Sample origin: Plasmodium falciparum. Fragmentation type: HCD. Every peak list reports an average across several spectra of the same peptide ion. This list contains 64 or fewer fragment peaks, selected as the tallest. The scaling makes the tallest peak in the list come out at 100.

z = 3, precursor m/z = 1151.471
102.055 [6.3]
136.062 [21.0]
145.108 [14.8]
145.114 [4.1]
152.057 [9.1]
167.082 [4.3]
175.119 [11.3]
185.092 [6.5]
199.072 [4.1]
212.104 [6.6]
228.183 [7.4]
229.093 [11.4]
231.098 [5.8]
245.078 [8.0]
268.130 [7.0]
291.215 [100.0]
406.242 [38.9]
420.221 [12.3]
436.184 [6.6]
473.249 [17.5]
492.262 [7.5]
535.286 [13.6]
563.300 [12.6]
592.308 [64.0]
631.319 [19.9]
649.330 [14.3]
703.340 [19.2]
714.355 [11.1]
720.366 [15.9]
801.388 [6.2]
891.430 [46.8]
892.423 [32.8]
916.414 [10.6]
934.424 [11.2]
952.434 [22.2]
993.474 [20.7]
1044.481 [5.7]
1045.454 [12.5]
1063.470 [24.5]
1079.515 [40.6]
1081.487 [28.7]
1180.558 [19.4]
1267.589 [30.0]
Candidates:
* [+144.1021]-STSAASTSDEIS[+79.9663]GSEGPS[+79.9663]TESTSTGNQGEDK[+144.1021] (35%)
* [+144.1021]-STSAASTSDEISGS[+79.9663]EGPS[+79.9663]TESTSTGNQGEDK[+144.1021] (15%)
* [+144.1021]-STSAASTSDEIS[+79.9663]GSEGPST[+79.9663]ESTSTGNQGEDK[+144.1021] (15%)
* [+144.1021]-STSAASTSDEISGS[+79.9663]EGPST[+79.9663]ESTSTGNQGEDK[+144.1021] (5%)
Fragment ions (first sequence): Imm-E (102.06); tag ion (145.11); TE internal (231.10); DE internal (245.08); y1 (291.22); y2 (406.24); b3 (420.22); b4-H2O (473.25); y3 (535.29); y4 (592.31); b6-H2O (631.32); b6 (649.33); y5-NH3 (703.34); y5 (720.37); y7 (891.43); y7 isotope (892.42); b9-H2O (934.42); b9 (952.43); b10-H2O (1063.47); y9 (1079.52); b10 (1081.49); y10 (1180.56); y11 (1267.59)